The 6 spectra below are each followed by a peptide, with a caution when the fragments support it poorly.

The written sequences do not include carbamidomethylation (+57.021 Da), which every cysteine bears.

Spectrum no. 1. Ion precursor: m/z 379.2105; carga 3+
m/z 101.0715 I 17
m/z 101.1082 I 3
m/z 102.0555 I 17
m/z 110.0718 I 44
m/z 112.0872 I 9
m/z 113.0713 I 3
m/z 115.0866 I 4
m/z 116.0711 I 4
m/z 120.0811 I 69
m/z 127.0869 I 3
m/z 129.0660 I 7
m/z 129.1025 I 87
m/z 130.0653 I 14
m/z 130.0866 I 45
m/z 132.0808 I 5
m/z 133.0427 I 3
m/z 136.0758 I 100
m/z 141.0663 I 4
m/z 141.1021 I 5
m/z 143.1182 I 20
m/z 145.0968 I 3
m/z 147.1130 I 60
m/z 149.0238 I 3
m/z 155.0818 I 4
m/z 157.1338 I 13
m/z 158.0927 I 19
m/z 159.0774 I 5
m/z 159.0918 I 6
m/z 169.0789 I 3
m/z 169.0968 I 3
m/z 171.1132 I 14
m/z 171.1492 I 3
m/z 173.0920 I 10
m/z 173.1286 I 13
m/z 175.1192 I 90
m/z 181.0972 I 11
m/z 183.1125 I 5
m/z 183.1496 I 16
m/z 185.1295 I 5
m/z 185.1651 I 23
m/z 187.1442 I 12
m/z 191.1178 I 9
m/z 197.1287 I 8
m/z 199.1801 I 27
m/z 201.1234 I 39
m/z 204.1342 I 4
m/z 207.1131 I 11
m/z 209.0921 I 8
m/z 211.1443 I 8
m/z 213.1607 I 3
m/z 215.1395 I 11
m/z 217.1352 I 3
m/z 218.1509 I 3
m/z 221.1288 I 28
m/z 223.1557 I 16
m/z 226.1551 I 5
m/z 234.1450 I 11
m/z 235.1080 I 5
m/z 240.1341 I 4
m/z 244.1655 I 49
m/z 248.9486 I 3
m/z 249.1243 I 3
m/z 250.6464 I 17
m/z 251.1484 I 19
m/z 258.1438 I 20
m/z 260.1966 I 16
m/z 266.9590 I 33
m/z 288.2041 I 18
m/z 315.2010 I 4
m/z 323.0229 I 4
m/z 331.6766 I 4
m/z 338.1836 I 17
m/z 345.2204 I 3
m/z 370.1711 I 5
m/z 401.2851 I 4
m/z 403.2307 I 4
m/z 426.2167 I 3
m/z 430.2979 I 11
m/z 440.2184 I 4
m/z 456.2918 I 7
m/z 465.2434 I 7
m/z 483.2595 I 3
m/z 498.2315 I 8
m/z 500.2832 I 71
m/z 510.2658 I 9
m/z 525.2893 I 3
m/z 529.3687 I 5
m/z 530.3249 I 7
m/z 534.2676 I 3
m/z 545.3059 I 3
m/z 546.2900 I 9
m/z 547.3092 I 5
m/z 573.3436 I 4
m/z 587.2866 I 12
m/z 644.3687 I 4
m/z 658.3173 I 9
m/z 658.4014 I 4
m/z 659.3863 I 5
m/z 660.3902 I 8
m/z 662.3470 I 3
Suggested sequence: no peptide assigned

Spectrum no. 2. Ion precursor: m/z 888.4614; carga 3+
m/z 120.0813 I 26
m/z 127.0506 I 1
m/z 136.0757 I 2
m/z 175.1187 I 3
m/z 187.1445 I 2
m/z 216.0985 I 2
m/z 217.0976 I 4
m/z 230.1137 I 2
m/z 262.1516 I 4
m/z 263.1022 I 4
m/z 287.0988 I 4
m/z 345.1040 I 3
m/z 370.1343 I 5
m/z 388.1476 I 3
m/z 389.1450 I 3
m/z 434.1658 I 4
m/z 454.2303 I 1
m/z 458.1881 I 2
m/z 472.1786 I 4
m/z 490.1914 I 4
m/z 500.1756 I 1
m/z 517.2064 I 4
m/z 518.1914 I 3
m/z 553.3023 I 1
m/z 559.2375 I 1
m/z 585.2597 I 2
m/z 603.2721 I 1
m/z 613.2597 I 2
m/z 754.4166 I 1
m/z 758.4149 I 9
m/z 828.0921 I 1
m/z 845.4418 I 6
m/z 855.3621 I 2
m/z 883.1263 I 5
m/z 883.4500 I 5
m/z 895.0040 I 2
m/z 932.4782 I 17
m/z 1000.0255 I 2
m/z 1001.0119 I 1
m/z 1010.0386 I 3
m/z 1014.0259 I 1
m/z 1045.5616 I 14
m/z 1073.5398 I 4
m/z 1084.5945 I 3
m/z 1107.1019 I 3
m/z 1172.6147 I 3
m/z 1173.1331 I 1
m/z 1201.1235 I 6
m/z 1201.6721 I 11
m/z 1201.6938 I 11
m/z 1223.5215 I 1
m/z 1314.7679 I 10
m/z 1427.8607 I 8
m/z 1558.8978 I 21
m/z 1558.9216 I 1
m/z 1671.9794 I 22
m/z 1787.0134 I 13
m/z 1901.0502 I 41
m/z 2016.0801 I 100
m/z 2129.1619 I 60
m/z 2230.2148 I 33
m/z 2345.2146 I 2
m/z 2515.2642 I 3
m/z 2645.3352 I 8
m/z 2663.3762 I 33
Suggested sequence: TMLEVAITVLLTLRWCM[Oxidation]GPAESR, very low
Peak assignments:
175.12 y1
262.15 y2
758.41 b7
1001.01 y17-H2O^2
1010.04 y17^2
1045.56 y18^2
1901.05 b16
2663.38 parent

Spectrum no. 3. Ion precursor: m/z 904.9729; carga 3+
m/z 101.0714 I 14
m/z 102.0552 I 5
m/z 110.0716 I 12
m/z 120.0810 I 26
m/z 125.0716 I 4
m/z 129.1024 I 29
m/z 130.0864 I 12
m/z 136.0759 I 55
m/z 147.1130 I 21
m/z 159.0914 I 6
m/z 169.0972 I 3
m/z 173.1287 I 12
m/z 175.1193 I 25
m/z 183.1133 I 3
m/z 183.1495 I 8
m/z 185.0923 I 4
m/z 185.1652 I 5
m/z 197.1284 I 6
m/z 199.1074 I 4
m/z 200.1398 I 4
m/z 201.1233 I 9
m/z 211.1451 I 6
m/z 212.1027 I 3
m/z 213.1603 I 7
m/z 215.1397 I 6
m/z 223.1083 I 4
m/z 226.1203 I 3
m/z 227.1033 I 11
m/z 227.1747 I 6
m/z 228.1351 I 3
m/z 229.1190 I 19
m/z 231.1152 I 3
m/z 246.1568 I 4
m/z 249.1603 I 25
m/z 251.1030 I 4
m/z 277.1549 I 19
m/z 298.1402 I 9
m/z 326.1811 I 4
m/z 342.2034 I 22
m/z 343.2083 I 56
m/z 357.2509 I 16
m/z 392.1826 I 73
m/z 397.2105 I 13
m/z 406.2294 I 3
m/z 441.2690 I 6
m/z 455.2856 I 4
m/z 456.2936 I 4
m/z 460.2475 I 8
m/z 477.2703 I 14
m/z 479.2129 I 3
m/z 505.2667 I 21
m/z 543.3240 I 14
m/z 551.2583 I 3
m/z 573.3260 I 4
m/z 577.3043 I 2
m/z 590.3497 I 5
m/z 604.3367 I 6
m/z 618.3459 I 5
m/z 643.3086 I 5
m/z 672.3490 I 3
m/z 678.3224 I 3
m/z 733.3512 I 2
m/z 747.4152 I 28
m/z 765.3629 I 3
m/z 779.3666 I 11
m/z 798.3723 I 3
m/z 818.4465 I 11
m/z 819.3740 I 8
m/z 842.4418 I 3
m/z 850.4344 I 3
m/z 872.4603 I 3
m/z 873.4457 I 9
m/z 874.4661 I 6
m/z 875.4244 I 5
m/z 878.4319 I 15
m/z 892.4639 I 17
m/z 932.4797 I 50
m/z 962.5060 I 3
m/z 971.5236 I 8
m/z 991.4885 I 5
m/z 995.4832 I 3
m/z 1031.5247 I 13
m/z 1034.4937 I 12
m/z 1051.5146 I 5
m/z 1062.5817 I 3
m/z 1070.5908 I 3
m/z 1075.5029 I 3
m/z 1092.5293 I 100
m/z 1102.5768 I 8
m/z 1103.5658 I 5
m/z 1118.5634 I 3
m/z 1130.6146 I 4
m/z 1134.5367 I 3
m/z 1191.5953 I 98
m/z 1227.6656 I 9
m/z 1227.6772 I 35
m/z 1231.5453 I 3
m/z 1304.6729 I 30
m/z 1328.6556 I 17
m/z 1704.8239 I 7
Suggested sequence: unidentified

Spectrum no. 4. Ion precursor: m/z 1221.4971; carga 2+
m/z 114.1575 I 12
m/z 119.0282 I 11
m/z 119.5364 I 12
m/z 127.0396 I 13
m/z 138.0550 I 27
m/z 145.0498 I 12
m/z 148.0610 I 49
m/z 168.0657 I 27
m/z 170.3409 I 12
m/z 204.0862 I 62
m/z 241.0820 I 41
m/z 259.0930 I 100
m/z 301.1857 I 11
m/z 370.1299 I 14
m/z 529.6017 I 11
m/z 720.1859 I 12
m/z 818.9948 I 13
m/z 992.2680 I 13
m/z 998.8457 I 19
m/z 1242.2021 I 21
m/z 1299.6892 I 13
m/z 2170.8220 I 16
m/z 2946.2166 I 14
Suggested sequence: none found

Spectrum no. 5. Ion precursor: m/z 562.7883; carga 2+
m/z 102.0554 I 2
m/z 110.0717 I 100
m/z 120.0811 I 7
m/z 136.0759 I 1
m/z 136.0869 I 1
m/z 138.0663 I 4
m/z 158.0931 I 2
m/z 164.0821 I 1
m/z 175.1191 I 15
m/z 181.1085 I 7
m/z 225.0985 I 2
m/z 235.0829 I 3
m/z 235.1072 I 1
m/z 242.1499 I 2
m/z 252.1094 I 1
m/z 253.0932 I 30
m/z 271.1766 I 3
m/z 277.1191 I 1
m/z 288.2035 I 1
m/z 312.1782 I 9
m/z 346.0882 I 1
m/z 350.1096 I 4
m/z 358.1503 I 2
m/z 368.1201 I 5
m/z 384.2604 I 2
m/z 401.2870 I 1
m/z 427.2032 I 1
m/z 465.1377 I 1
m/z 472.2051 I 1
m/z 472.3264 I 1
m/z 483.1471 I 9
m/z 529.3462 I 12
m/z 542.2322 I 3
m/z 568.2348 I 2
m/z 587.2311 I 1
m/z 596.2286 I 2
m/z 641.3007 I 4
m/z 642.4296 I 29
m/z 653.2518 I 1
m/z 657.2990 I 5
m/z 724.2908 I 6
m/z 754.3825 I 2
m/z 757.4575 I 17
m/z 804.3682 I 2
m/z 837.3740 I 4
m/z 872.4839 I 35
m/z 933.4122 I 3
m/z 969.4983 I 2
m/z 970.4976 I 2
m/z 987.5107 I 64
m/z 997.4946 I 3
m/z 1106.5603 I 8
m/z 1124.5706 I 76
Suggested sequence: not identified

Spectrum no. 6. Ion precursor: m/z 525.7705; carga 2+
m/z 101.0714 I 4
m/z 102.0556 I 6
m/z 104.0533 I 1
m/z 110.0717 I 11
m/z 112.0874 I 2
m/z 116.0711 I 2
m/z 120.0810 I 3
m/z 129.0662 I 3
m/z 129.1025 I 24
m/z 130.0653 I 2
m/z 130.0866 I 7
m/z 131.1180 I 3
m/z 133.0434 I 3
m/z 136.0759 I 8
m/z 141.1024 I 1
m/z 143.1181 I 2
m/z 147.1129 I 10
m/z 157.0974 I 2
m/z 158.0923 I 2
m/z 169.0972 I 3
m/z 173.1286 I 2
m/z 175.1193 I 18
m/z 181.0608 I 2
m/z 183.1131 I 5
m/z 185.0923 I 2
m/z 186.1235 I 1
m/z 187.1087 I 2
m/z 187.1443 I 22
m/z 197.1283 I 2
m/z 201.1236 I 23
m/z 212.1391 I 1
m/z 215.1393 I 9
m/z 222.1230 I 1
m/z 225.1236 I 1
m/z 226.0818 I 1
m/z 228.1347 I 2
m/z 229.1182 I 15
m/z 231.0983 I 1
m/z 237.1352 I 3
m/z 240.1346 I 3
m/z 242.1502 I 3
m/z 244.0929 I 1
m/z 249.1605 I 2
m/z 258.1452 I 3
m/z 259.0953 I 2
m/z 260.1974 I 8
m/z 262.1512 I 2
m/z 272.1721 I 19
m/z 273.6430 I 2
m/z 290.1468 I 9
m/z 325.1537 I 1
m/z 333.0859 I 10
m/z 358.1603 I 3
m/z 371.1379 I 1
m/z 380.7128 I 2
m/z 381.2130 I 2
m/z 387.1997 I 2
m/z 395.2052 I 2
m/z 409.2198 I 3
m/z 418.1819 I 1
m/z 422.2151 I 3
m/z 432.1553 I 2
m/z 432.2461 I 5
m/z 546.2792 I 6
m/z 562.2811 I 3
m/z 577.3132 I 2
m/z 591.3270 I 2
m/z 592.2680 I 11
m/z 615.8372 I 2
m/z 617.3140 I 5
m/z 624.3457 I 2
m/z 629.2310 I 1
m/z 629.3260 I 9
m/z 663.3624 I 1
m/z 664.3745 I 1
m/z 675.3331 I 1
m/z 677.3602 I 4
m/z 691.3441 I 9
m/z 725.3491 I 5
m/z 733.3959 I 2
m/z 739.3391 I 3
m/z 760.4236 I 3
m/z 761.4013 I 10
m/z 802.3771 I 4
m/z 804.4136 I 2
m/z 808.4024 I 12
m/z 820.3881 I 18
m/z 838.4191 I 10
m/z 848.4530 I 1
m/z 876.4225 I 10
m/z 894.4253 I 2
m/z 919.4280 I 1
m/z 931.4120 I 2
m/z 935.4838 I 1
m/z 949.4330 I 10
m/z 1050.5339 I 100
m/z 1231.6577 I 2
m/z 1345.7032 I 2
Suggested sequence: unassigned

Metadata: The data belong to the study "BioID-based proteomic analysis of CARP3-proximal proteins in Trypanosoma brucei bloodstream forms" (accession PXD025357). Organism(s): Trypanosoma brucei. Peptides were generated by digestion with trypsin. MS instrument: Q Exactive. These are deconvoluted peaks, so an ion of higher charge, the precursor included, can appear at its 1+ m/z.